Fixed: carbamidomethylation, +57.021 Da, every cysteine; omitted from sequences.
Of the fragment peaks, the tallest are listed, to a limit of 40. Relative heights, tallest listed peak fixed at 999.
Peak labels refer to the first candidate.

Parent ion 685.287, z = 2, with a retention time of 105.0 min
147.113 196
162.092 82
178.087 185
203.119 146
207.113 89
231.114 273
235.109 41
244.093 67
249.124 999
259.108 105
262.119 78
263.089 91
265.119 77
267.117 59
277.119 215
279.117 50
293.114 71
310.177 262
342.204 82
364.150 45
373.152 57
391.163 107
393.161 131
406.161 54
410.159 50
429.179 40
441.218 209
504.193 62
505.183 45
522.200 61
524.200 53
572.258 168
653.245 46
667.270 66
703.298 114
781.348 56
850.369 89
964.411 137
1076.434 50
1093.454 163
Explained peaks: 147.11 is y1 | 310.18 is y2 | 441.22 is y3 | 572.26 is y4 | 703.30 is y5 | 850.37 is y6 | 964.41 is y7 | 1093.45 is y8 | 277.12 is b2 | 406.16 is b3 | 667.27 is b5 | 1076.43 is y8-NH3 | 259.11 is b2-H2O | 249.12 is a2 | 244.09 is int. EN | 262.12 is int. NF | 263.09 is int. MM | 265.12 is int. YE-CO | 279.12 is int. FM | 293.11 is int. YE | 373.15 is int. ENF-H2O | 391.16 is int. ENF | 393.16 is int. NFM | 410.16 is int. FMM | 522.20 is int. ENFM | 524.20 is int. NFMM
Likeliest peptide: [Acetyl]-AYENFMMMYK
Match probability: 80%

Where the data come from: Source species: Bombyx mori. The sample: material: whole animal; time: pupa, day 3 post-pupation; stage: pupa. The protease used was trypsin. Data were collected with HCD fragmentation on Orbitrap Exploris 480.